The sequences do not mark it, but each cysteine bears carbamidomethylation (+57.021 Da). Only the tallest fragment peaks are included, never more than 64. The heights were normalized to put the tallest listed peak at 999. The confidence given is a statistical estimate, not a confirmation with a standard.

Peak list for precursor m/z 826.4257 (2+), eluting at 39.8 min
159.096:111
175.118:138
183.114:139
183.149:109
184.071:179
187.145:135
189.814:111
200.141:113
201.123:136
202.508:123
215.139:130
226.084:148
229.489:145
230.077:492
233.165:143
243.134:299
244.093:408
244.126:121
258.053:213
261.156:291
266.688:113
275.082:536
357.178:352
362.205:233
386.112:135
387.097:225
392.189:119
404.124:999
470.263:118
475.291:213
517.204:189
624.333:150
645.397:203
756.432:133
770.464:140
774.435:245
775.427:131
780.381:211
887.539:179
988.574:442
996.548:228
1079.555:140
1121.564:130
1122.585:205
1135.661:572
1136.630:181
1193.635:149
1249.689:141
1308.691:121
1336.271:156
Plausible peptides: {"CNELFTIEAVITNK": "99%"}
Molecular formula: C72H118N18O24S; Monoisotopic mass: 1650.8287 Da; Error: +4.9 ppm; Share of listed intensity explained: 42%; Cleavages seen: 9 of 13; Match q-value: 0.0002; Neutral mass: 1650.837 Da
Peak labels:
159.096:111 [?]
175.118:138 [?]
183.114:139 [?]
183.149:109 [?]
184.071:179 [?]
187.145:135 [?]
189.814:111 [?]
200.141:113 [?]
201.123:136 [?]
202.508:123 [?]
215.139:130 [?]
226.084:148 [?]
229.489:145 [?]
230.077:492 [?]
233.165:143 [?]
243.134:299 [?]
244.093:408 [?]
244.126:121 [y(2)-NH3]
258.053:213 [b(2)-NH3]
261.156:291 [y(2)]
266.688:113 [?]
275.082:536 [b(2)]
357.178:352 [NEL internal]
362.205:233 [y(3)]
386.112:135 [b(3)-H2O]
387.097:225 [b(3)-NH3]
392.189:119 [?]
404.124:999 [b(3)]
470.263:118 [?]
475.291:213 [y(4)]
517.204:189 [b(4)]
624.333:150 [?]
645.397:203 [y(6)]
756.432:133 [y(7)-H2O]
770.464:140 [?]
774.435:245 [y(7)]
775.427:131 [?]
780.381:211 [?]
887.539:179 [?]
988.574:442 [y(9)]
996.548:228 [?]
1079.555:140 [?]
1121.564:130 [?]
1122.585:205 [?]
1135.661:572 [?]
1136.630:181 [?]
1193.635:149 [?]
1249.689:141 [?]
1308.691:121 [?]
1336.271:156 [?]

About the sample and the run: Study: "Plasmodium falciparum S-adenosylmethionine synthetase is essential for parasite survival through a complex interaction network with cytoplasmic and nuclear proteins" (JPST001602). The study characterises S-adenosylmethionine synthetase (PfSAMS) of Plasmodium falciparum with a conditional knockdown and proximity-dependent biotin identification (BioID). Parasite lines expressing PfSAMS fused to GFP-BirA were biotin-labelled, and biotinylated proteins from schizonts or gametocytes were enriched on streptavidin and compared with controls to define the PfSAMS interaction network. Conditions of this sample: organism: Plasmodium falciparum; strain: NF54; extract: streptavidin pull-down of biotinylated proteins; method: nanoLC-MS/MS Orbitrap Exploris 480 DDA positive mode. For digestion, trypsin was used. Note that fragmentation was by HCD.